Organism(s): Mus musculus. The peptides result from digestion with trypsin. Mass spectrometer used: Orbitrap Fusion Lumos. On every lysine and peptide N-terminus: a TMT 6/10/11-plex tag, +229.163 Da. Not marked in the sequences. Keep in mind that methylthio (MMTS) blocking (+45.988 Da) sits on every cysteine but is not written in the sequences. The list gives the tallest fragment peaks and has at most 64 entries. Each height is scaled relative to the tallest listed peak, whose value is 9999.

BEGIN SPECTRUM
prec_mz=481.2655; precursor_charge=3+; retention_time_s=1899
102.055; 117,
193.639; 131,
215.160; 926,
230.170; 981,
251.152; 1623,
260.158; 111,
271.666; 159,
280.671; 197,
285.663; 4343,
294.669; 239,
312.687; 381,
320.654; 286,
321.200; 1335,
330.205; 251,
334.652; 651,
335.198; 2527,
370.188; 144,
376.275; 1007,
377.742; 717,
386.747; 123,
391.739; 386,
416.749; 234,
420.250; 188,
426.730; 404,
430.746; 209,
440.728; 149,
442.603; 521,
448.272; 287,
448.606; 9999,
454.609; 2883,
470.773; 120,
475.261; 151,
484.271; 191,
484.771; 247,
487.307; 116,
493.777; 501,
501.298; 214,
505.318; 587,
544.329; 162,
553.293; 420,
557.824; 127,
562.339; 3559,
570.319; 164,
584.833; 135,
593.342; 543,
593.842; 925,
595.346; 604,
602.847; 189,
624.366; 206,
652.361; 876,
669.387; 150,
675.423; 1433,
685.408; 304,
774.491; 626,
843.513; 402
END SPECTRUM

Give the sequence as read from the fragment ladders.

Converting the precursor at m/z 481.2655 (3+) to neutral mass gives 1440.775 Da.

y series, read from the C-terminus, starting from water plus a proton (19.018):
y1 376.275: +357.257 = K(+229.16)
y2 505.318: +129.043 = E
y3 562.339: +57.021 = G
y4 675.423: +113.084 = L/I
y5 774.491: +99.068 = V
MH+ exceeds the last y ion by 667.29, corresponding to a stretch of undetermined residues

Together the steps give <gap 667.29>VLGEK, with each open stretch written as its mass. Any L could be I.

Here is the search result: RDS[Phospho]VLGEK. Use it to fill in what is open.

- [TMT6plex]-RDS[Phospho]: calculated 667.289, observed 667.29
Whole peptide: calculated 1440.774 Da, measured 1440.775.

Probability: 99%
Fragment ions:
376.275  y1+
505.318  y2+
562.339  y3+
675.423  y4+
774.491  y5+
193.639  b1++
501.298  b2+
251.152  b2++
334.652  b3++
440.728  b5++
487.307  y2-H2O+
544.329  y3-H2O+
843.513  y6-H3PO4+
484.271  b2-NH3+
570.319  b3-H3PO4+
285.663  b3-H3PO4++
669.387  b4-H3PO4+
335.198  b4-H3PO4++
391.739  b5-H3PO4++
420.250  b6-H3PO4++
484.771  b7-H3PO4++
448.606  precursor-H3PO4+++
475.261  precursor-H2O+++
102.055  Imm-E
230.170  intact tag